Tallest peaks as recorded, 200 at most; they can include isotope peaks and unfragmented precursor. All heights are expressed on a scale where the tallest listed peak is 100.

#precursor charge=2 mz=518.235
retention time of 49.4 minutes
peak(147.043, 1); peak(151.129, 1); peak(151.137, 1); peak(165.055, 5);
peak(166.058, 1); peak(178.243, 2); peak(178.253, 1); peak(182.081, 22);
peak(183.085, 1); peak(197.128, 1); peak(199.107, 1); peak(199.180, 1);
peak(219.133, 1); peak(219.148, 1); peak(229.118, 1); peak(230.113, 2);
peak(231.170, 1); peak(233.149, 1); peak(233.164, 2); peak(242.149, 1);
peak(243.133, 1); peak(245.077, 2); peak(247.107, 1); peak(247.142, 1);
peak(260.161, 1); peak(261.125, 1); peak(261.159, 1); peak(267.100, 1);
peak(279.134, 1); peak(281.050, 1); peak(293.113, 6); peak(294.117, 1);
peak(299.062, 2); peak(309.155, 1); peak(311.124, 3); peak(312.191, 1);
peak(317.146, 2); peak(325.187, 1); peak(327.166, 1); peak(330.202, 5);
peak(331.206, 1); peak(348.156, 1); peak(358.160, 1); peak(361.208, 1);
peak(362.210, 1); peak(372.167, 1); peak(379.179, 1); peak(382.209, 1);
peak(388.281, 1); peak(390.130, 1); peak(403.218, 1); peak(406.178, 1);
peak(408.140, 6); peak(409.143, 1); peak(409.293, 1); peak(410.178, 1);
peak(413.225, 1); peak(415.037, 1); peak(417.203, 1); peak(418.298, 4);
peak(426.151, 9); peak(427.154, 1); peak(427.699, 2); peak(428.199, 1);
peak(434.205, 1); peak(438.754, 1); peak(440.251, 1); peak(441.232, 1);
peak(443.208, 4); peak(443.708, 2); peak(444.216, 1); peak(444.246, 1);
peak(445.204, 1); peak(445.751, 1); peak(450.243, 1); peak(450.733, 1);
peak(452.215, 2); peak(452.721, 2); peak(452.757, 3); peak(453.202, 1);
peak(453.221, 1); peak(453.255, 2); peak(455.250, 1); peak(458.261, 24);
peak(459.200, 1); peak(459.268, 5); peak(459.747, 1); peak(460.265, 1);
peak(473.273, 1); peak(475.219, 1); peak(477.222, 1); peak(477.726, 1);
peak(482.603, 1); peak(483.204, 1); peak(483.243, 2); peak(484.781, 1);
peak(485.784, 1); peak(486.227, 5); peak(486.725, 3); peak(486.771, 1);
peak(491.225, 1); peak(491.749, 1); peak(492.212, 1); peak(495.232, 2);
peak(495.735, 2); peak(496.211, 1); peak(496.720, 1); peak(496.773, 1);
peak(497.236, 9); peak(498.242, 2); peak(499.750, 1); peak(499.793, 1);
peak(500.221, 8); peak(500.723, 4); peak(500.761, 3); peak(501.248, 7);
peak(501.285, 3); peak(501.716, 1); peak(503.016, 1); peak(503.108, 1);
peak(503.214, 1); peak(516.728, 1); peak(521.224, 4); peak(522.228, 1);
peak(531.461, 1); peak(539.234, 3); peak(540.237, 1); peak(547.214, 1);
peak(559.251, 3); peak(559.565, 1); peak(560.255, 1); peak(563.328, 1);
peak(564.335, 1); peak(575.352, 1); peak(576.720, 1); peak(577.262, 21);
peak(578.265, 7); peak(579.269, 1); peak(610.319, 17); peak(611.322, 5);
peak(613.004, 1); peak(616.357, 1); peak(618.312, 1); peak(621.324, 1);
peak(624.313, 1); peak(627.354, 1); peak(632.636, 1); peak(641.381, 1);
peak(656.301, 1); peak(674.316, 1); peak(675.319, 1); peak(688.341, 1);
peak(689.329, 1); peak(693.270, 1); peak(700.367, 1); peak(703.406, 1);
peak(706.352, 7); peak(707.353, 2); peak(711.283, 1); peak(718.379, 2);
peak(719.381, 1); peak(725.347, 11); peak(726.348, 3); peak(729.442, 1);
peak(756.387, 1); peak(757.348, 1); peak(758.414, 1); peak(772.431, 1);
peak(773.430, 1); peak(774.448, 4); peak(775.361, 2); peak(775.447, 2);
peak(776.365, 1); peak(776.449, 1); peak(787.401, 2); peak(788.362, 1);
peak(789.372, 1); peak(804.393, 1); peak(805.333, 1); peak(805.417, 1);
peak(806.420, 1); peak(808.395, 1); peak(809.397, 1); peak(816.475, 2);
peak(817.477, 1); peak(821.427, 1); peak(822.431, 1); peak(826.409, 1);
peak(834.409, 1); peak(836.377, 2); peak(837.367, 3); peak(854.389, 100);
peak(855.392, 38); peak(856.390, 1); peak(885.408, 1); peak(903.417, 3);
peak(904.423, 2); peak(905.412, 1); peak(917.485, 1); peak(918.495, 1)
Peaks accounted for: 182.081 y1, 183.085 y1 13C, 229.118 internal-DI, 245.077 internal-DE, 293.113 y2-H2O, 294.117 y2-H2O 13C, 311.124 y2, 325.187 b3, 358.160 internal-IDE, 382.209 b4, 408.140 y3-H2O, 409.143 y3-H2O 13C, 426.151 y3, 427.154 y3 13C, 497.236 b5, 498.242 b5 13C, 521.224 y4-H2O, 522.228 y4-H2O 13C, 539.234 y4, 540.237 y4 13C, 610.319 b6, 611.322 b6 13C, 693.270 y6-H2O, 711.283 y6, 725.347 b7, 726.348 b7 13C, 836.377 b8-H2O, 837.367 b8-NH3, 854.389 b8, 855.392 b8 13C, 856.390 b8 13C2
Candidates, best first:
  LPNGDIDEY (near certain)
PTMs: none
Calculated mass: 1034.4557 Da
Explained intensity: 50%
Bond coverage: 6 of 8
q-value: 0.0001
Protein match: ATP-dependent RNA helicase DDX50 (DDX50, Q9BQ39)
Precursor neutral mass: 1034.455 Da
Order not fixed by the main ion series: L1-N3

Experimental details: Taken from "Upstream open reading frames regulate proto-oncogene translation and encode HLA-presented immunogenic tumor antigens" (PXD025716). The sample was prepared from Homo sapiens. Immunopeptidome study searching for HLA class I ligands derived from upstream open reading frames (uORFs) in malignant and benign tissues to find tumor-associated antigens. This deposit holds only benign CD34-enriched hematopoietic progenitor cells from five donors, each measured in 3 to 5 technical replicate injections. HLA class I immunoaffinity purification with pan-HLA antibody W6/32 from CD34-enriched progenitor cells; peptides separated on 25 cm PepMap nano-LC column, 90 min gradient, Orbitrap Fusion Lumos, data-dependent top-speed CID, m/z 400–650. Recorded for this sample: material: CD34-enriched hematopoietic progenitor cells from mobilized blood; clinical group: benign (no hematological malignancy); extract: HLA class I peptides (W6/32 immunoaffinity); method: nano-LC-MS/MS, Orbitrap Fusion Lumos, CID, positive. The analysis was done without digesting the sample with a protease. MS2 fragmentation method: CID.